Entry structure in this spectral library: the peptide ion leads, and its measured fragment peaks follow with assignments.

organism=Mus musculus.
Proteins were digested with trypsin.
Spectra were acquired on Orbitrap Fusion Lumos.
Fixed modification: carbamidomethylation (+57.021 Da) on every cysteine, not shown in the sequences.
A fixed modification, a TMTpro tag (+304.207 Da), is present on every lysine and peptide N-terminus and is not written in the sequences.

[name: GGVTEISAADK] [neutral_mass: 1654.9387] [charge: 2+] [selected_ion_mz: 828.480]
        MZ  abundance annotation
  100.8154         58
  138.3415         66
  141.6701         52
  156.4051         51
  165.2232         56
  165.2561         60
  173.1512         95
  175.1193         60
  229.1708         66
  230.1716        637
  305.2174        322 intact tag
  362.2392        210         b1
  388.2886        111
  411.2246         73
  419.2585        222         b2
  447.2507         57
  450.3195        142
  451.3236        651         y1
  490.3339        282         a3
  518.3279        438         b3
  566.3508        242         y2
  601.3648        121     b4-H2O
  618.3701         99
  619.3812        273         b4
  637.3895        250         y3
  640.3337         84
  708.4237        235         y4
  720.4248        164         a5
  747.4135        229
  748.4200        999         b5
  794.4527        141
  795.4598        482         y5
  833.5038        141         a6
  860.4973         93
  861.5002        577         b6
  908.5401        154         y6
  930.5182        102     b7-H2O
  948.5369        381         b7
  983.5130         69
 1000.5837         70
 1001.5684        170     b8-H2O
 1018.5513         71
 1019.5822        172         b8
 1037.5977         72         y7
 1090.6091        192         b9
 1138.6187        100         y8
 1186.7180         65
 1205.6371        332        b10
 1426.8339         89
 1481.8650         65
 1494.8301        179
 1498.8218        121
 1499.8325        397
 1500.8303        428
P(correct): 0.99

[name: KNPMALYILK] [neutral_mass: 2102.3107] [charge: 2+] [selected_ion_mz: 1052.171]
        MZ  abundance annotation
  106.4417         63
  110.0721         84
  138.0561         85
  148.1203         66
  163.2054         76
  173.1503        108
  175.1207         66
  230.1712        780
  233.1817        148
  299.5442         78
  300.1393        101 internal PMA
  305.2170        402 intact tag
  388.2925        258
  451.3236        699         y1
  527.2618        135
  540.3372        111
  561.8557         99
  564.4050        571         y2
  575.8497        343       b5++
  632.3928        433       b6++
  632.9021        164
  677.4905        250         y3
  695.4332         84
  696.4452        153
  709.5248        187         a1
  713.9304        215       b7++
  736.5099         83
  737.5219        879         b1
  823.5629        110         a2
  840.5583        246         y4
  850.5582        127
  851.5600        999         b2
  948.6111        101         b3
  953.6543        100         y5
  995.5698         93
 1079.6595        372         b4
 1108.6642        130
 1122.7072         99
 1150.6906        422         b5
 1235.7793         97         a6
 1252.7722        265         y8
 1263.7634        392         b6
 1270.7131        102
 1271.7275        134
 1356.8091         76
 1366.8066         81         y9
 1426.8601        308         b7
P(correct): 0.99

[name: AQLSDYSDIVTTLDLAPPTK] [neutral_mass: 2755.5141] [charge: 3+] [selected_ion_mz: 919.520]
        MZ  abundance annotation
  101.0718         37     imm(Q)
  110.0715         30
  120.0817         53
  136.0761        320     imm(Y)
  175.1207         38
  185.0934         51 internal TT-H2O
  187.1453         32
  201.1247         58 internal LS
  203.1036         40 internal TT
  211.1457        115
  226.1196         34
  229.1218         33 internal DI
  230.1706        105
  246.1570        111
  256.1667         90
  305.2165         77 intact tag
  309.2029         63
  323.2263         32
  325.2177         89       y3++
  330.1679         40 internal TLD
  367.1985        168 internal APPT
  373.7421        276       y4++
  376.2524         76         b1
  379.1459         47
  384.2256         53
  388.2915         40
  401.2274         34
  410.2321         56
  431.2158         54 internal TTLD
  436.2204        170
  451.3231        253         y1
  491.7633        115
  504.3113        120         b2
  526.2802         34
  527.2256        104
  535.2846         37
  552.3721        125         y2
  562.3564         57
  579.3802        110
  583.2890         51
  583.7910         51
  592.7992         39
  617.3978        171         b3
  620.3591         29
  634.3026         34
  649.4291        298         y3
  678.4449         80
  704.4274        106         b4
  745.4770         43
  746.4757        999         y4
  749.4082         31
  817.5152         82         y5
  818.4722         30
  819.4564        435         b5
  820.4714         73
  863.5327         60
  964.5823         53
  982.5252         91         b6
 1069.5526         72         b7
 1093.6161         42
 1166.5618         30     b8-H2O
 1184.5818        659         b8
 1297.6642        167         b9
 1396.7306         76        b10
P(correct): 0.99